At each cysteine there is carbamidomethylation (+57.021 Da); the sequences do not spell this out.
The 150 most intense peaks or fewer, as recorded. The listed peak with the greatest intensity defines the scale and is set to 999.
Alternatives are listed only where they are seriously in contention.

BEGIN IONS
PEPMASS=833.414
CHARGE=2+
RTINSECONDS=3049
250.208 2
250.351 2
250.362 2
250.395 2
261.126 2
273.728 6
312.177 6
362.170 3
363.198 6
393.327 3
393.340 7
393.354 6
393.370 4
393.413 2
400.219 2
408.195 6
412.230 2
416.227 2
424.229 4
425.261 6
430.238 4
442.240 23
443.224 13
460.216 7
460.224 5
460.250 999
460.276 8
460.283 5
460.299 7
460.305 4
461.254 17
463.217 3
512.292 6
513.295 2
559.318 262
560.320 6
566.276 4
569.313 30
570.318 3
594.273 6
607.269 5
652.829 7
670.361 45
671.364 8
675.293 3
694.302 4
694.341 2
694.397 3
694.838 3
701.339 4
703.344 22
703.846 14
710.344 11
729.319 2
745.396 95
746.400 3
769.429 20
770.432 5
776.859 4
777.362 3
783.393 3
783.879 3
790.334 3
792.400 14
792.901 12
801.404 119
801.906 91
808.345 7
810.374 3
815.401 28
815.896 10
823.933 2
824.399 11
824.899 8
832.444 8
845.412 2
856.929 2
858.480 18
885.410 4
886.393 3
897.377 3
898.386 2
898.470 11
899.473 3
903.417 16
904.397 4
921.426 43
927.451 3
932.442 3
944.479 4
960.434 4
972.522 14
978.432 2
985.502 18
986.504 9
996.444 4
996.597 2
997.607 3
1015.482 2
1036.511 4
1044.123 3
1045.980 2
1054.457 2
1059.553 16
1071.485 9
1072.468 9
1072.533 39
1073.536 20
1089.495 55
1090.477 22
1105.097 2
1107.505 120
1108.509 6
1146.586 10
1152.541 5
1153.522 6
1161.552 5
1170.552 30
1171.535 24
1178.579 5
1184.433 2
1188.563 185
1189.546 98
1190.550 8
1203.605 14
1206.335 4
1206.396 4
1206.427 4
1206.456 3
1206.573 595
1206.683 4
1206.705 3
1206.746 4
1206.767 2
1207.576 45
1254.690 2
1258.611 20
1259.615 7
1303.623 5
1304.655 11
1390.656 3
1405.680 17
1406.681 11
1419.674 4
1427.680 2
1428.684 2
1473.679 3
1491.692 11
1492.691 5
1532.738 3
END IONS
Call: VFDTGSSNLWVPSTR (confident, 99%)
Elemental formula: C74H112N20O24
Monoisotopic mass: 1664.8158 Da
Explained intensity: 73%
Bonds covered: 13 of 14
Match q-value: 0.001
From protein: Napsin-A (Napsa, O09043)
Protein positions: 89-103
Neutral mass: 1664.813 Da
Order not shown by the fragments: T14-R15
Interpreted peaks: {"363.198": "y3", "460.250": "y4", "559.318": "y5", "745.396": "y6", "858.480": "y7", "972.522": "y8", "1059.553": "y9", "1146.586": "y10", "1203.605": "y11", "1304.655": "y12", "652.829": "y12^2", "1419.674": "y13", "710.344": "y13^2", "783.879": "y14^2", "362.170": "b3", "463.217": "b4", "607.269": "b6", "694.302": "b7", "808.345": "b8", "921.426": "b9", "1107.505": "b10", "1206.573": "b11", "1303.623": "b12", "1390.656": "b13", "442.240": "y4-18", "443.224": "y4-17", "701.339": "y13-18^2", "790.334": "b8-18", "903.417": "b9-18", "904.397": "b9-17", "1089.495": "b10-18", "1090.477": "b10-17", "1188.563": "b11-18", "1189.546": "b11-17", "1178.579": "a11", "824.399": "prec-18^2", "560.320": "y5+i", "746.400": "y6+i", "824.899": "prec-18^2+i", "1108.509": "b10+i", "1190.550": "b11-17+i"}

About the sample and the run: Source species: Mus musculus. Sample details: genotype: humanized sickle cell disease (Townes); material: urinary exosomes. Protein cleavage by trypsin. The instrument in this experiment was LTQ Orbitrap; ions were fragmented by CID.